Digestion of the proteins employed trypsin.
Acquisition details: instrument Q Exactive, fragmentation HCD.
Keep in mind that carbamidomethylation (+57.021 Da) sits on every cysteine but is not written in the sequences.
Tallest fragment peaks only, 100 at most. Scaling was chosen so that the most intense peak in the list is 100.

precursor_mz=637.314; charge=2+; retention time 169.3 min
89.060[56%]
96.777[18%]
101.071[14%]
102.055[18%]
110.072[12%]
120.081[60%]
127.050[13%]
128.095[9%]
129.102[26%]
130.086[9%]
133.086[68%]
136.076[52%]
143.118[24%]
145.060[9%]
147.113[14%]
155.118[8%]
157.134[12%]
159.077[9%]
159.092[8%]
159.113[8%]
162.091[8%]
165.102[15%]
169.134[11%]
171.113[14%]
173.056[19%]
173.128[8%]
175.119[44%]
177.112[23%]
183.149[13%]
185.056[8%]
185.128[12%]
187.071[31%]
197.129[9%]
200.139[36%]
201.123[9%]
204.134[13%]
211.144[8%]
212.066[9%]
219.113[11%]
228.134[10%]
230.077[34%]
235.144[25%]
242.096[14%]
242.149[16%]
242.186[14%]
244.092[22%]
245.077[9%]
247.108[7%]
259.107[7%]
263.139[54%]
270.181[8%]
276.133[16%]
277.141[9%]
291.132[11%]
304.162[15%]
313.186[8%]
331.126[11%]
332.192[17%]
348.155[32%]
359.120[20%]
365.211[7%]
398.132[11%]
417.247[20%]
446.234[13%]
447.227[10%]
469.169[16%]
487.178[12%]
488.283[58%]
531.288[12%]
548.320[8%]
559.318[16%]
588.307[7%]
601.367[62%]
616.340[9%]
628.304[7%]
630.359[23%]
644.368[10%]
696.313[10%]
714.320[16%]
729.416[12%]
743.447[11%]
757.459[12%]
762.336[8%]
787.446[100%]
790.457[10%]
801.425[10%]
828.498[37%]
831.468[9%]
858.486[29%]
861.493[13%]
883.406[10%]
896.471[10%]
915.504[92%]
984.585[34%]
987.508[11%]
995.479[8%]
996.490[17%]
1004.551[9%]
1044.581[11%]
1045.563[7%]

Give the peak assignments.
175.119 [y1 +R], 304.162 [y2 +E], 417.247 [y3 +L], 488.283 [y4 +A], 601.367 [y5 +L], 787.446 [y6 +W], 858.486 [y7 +A], 915.504 [y8 +G], 173.056 [b2 +N[+0.9840]G], 230.077 [b3 +G], 359.120 [b4 +E], 487.178 [b6 +GA], 212.066 [b3-H2O], 398.132 [b5-H2O], 469.169 [b6-H2O], 145.060 [a2], 331.126 [a4], 628.304 [parent-H2O++], 244.092 [int GGE], 102.055 [Imm-E], 159.092 [Imm-W]

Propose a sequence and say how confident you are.
* N[+0.9840]GGEGAWLALER, firm

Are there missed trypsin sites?
No site was missed.

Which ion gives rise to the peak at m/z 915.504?
Identity of m/z 915.504: y8 - the last 8 residues (GAWLALER), charge 1+.

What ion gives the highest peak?
m/z 787.446 is due to y6, that is, the last 6 residues (WLALER), charge 1+.